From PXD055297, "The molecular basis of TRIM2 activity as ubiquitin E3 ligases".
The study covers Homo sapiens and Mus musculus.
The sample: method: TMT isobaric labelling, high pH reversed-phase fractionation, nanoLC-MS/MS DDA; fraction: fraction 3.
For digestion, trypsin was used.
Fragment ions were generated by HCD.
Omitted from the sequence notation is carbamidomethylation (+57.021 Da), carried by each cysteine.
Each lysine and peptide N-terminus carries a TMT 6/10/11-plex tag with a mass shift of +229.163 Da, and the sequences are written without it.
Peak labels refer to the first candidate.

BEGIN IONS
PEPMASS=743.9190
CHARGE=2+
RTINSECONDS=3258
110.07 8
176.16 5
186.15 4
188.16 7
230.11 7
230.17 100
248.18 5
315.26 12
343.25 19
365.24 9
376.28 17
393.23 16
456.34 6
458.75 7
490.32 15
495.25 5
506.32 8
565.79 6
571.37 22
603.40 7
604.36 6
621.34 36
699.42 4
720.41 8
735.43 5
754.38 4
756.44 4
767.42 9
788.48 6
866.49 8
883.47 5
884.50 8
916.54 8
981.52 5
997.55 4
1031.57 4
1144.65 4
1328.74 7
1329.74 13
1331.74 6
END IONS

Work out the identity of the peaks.
cleaved tag = 230.17 | a1 = 365.24 | y1 = 376.28 | b1 = 393.23 | y2 = 490.32 | b2 = 506.32 | y3 = 604.36 | b3 = 621.34 | b4 = 720.41 | y4 = 767.42 | y5 = 866.49 | b5 = 883.47 | y6 = 981.52

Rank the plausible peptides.
YLDVYNNK, confident

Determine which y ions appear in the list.
y1, y2, y3, y4, y5 and y6.

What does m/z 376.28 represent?
That peak, m/z 376.28, is y1: the last residue (K), charge 1+.

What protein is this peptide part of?
Protein phosphatase 3 catalytic subunit alpha (PPP3CA, Q08209, Homo sapiens), residues 311 to 318 (other genes whose proteins hold it: 5).

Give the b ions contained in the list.
b1, b2, b3, b4 and b5.